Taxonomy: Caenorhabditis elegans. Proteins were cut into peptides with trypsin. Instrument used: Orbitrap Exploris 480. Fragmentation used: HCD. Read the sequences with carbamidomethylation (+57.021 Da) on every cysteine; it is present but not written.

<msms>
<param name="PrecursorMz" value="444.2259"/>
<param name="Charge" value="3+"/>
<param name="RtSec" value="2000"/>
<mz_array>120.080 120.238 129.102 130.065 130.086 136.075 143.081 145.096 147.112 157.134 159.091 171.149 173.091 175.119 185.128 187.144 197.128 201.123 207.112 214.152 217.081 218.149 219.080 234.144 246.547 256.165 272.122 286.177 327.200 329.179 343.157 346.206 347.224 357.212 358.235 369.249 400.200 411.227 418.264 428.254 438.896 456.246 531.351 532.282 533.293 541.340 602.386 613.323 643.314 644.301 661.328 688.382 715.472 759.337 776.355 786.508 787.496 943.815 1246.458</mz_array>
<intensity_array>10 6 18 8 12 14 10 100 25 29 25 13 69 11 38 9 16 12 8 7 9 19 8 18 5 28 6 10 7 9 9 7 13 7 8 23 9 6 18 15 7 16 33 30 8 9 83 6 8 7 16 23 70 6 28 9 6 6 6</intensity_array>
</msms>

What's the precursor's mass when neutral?
It comes to 1329.656 Da, via (m/z − 1.00728) × 3.

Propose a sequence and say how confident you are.
LAAAEVDEWQAK
Conf.: confident

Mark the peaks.
129.102 (y1-H2O) | 130.086 (y1-NH3) | 147.112 (y1) | 157.134 (a2) | 159.091 (immonium W) | 185.128 (b2) | 201.123 (y2-NH3) | 218.149 (y2) | 256.165 (b3) | 272.122 (int. AAE) | 327.200 (b4) | 329.179 (y3-NH3) | 343.157 (int. AAAE) | 346.206 (y3) | 456.246 (b5) | 532.282 (y4) | 643.314 (y5-H2O) | 644.301 (y5-NH3) | 661.328 (y5) | 759.337 (y6-NH3) | 776.355 (y6)

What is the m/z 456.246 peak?
m/z 456.246 = b5; the first 5 residues (LAAAE), charge 1+.